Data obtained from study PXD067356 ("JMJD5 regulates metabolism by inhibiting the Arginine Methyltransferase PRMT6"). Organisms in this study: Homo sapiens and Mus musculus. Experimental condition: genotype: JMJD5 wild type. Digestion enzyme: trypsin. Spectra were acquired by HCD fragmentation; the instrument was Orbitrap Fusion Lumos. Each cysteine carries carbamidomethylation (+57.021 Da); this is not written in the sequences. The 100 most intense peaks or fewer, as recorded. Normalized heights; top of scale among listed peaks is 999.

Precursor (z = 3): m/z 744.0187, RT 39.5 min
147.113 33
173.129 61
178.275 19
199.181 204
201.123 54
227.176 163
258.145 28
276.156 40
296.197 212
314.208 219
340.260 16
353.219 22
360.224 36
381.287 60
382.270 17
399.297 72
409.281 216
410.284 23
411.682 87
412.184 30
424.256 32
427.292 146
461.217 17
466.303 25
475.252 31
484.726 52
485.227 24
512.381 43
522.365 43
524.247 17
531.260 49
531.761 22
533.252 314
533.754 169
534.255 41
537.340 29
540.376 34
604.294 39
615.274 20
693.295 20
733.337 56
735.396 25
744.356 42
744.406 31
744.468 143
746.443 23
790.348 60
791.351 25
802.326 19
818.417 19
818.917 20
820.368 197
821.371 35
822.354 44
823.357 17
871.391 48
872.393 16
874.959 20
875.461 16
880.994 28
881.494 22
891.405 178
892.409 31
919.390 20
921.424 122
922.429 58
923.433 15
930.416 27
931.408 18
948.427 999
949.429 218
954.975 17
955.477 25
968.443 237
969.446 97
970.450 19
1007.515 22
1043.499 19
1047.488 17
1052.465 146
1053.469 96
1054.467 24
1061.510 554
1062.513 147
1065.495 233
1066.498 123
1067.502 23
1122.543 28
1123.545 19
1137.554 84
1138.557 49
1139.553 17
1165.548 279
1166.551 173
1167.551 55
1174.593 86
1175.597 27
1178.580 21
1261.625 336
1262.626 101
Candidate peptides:
#1 [+43.0058]-DYCIARVMLPPGAQHSDEK (0.80)
#2 something else (0.20)
Precursor neutral mass: 2229.034 Da
Annotated peaks: y(1) (147.113), y(2) (276.156), y(5) (615.274), y(8) (871.391), y(9) (968.443), y(9)(2+) (484.726), y(10) (1065.495), y(10)(2+) (533.252), y(11) (1178.580), y(15)(2+) (818.417), y(16)(2+) (874.959), y(17)(2+) (954.975), b(6) (822.354), b(6)(2+) (411.682), b(7) (921.424), b(7)(2+) (461.217), b(8) (1052.465), b(9) (1165.548), y(2)-H2O (258.145), y(10)-H2O (1047.488), y(10)-H2O(2+) (524.247), a(9) (1137.554), b(6)(2+) M+1 (412.184), y(9)(2+) M+1 (485.227), y(10)(2+) M+1 (533.754), y(10)(2+) M+2 (534.255), y(15)(2+) M+1 (818.917), b(6) M+1 (823.357), y(8) M+1 (872.393), y(16)(2+) M+1 (875.461), b(7) M+1 (922.429), b(7) M+2 (923.433), y(17)(2+) M+1 (955.477), y(9) M+1 (969.446), y(9) M+2 (970.450), b(8) M+1 (1053.469), b(8) M+2 (1054.467), y(10) M+1 (1066.498), y(10) M+2 (1067.502), a(9) M+1 (1138.557), a(9) M+2 (1139.553), b(9) M+1 (1166.551), b(9) M+2 (1167.551)